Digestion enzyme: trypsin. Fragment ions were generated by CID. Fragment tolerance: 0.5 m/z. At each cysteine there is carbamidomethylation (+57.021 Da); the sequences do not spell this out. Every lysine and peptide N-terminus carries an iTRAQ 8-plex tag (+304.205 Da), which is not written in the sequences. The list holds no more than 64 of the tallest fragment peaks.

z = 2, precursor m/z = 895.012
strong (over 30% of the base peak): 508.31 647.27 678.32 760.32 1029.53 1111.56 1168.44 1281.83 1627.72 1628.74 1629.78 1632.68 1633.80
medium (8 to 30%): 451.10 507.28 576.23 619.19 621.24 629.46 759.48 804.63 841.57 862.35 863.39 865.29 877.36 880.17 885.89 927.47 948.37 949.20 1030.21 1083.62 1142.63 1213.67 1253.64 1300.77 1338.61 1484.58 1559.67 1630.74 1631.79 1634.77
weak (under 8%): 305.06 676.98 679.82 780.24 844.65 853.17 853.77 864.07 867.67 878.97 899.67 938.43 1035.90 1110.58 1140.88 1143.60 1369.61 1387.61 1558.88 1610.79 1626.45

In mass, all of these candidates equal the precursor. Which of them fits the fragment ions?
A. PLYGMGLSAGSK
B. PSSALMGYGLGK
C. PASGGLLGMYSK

B, namely PSSALMGYGLGK. The counts of b and y ions that match are 5 for A, 18 for B and 3 for C.

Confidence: very high, 99%
Peaks accounted for: [(451.10, "y1"), (508.31, "y2"), (576.23, "b3"), (619.19, "a4"), (621.24, "y3"), (629.46, "b4-18"), (647.27, "b4"), (678.32, "y4"), (760.32, "b5"), (841.57, "y5"), (863.39, "a6"), (885.89, "prec-18^2"), (948.37, "b7"), (949.20, "b7+i"), (1029.53, "y7"), (1111.56, "b8"), (1142.63, "y8"), (1143.60, "y8+i"), (1168.44, "b9"), (1213.67, "y9"), (1253.64, "a10"), (1281.83, "b10"), (1300.77, "y10"), (1338.61, "b11"), (1369.61, "y11-18"), (1387.61, "y11")]